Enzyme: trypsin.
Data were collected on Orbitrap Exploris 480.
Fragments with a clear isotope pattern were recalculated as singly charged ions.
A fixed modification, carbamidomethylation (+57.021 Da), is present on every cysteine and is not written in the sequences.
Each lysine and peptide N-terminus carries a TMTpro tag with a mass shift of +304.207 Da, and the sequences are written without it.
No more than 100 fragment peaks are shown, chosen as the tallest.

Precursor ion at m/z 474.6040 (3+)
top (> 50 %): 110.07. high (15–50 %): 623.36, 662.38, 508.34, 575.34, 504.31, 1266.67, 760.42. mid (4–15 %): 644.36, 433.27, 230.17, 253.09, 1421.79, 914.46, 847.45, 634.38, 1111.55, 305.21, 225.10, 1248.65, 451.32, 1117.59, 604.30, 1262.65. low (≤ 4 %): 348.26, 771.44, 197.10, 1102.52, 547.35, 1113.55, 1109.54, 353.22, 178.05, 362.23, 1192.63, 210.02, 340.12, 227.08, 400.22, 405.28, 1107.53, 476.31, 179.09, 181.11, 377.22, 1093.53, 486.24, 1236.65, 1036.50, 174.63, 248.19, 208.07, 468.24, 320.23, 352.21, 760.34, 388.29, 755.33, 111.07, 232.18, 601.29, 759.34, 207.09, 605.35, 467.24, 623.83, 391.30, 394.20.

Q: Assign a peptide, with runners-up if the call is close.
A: GAAASHDGK 99%

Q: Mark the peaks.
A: {"451.32": "y1", "508.34": "y2", "623.36": "y3", "760.42": "y4", "847.45": "y5", "362.23": "b1", "433.27": "b2", "504.31": "b3", "575.34": "b4", "662.38": "b5", "400.22": "b6^2", "914.46": "b7", "486.24": "b8^2", "605.35": "y3-H2O", "644.36": "b5-H2O", "405.28": "a2", "476.31": "a3", "547.35": "a4", "634.38": "a5", "1421.79": "prec", "197.10": "internal SH-CO", "207.09": "internal SH-H2O", "225.10": "internal SH", "253.09": "internal HD", "340.12": "internal SHD", "110.07": "imm H", "305.21": "cleaved tag"}

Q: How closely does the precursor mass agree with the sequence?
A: Against the calculated m/z of 474.6046, the error is -1.3 ppm.

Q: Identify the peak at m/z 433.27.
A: m/z 433.27 is identified as b2, representing the first 2 residues (GA), charge 1+.